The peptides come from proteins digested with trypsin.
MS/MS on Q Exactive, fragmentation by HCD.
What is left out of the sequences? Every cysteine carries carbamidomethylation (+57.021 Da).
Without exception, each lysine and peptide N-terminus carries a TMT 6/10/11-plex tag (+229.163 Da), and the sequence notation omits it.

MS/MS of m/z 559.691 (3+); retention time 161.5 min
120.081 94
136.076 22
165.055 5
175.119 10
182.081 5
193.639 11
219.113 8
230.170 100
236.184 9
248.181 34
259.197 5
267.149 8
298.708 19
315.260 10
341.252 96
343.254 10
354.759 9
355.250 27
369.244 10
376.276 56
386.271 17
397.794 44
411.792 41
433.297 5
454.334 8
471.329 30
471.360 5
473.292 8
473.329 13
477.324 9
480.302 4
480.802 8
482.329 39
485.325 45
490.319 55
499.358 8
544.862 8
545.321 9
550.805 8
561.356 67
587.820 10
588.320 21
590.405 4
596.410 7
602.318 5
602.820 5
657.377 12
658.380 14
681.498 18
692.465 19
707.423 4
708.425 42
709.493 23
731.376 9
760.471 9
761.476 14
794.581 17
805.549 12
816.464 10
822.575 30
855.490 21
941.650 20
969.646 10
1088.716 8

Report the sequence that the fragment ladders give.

Neutral mass 1676.051 Da (precursor m/z 559.691, 3+).

y-ion series, C-terminus onward, starting at 19.018 (water plus a proton):
y1 376.276: +357.258 = K(+229.16)
y2 490.319: +114.043 = N
y3 561.356: +71.037 = A
y4 708.425: +147.069 = F
y5 855.490: +147.065 = F
Difference between MH+ and the last y ion: 821.57 = an unassigned stretch

We read the b series from the N-terminus, starting from a proton (1.007):
b1 386.271: +385.264 = R with the terminal +229.16
b2 499.358: +113.087 = L/I
b3 596.410: +97.052 = P
b4 709.493: +113.083 = L/I
b5 822.575: +113.082 = L/I
b6 969.646: +147.071 = F

Record: peptide RIPILFFANK, matched; mass 1676.054 Da, calculated. These steps cannot tell L from I.

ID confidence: high
Marked peaks: y1 376.276, y2 490.319, y3 561.356, y4 708.425, y5 855.490, b1 386.271, b1++ 193.639, b2 499.358, b3 596.410, b3++ 298.708, b4 709.493, b4++ 355.250, b5 822.575, b5++ 411.792, b6 969.646, b6++ 485.325, y2-NH3 473.292, b2-NH3 482.329, b4-NH3 692.465, b5-NH3 805.549, a2 471.360, a4 681.498, a5 794.581, a6 941.650, internal FA 219.113, imm(F) 120.081, intact tag 230.170